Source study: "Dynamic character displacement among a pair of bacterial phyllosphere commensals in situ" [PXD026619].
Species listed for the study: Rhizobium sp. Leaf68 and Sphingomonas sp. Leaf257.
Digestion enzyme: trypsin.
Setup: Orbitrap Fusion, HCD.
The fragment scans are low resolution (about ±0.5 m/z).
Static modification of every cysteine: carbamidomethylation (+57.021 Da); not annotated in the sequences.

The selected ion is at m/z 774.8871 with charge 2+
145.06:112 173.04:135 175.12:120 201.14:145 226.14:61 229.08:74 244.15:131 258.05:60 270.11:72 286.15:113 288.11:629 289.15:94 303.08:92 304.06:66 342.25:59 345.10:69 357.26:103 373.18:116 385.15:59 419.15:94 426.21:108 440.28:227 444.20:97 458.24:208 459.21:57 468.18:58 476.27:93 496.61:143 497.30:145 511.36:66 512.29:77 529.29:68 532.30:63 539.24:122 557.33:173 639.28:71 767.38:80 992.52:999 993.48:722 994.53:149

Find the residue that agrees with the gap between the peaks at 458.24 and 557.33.
The observed gap, 99.09, agrees with the residue mass of valine (V), 99.07.

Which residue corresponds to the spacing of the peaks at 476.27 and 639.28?
A gap of 163.01 fits tyrosine (Y), residue mass 163.06.

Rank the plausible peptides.
  TADIGVPQQYSVDR, 0.99

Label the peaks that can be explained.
[(145.06, "a2"), (173.04, "b2"), (175.12, "y1"), (270.11, "b3-18"), (288.11, "b3"), (373.18, "a4"), (440.28, "b5-18"), (458.24, "b5"), (476.27, "y4"), (529.29, "a6"), (539.24, "b6-18"), (557.33, "b6"), (639.28, "y5"), (767.38, "y6"), (992.52, "y8"), (993.48, "y8 M+1")]

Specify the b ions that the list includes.
b2, b3, b5 and b6.

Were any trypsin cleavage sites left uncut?
Zero missed sites.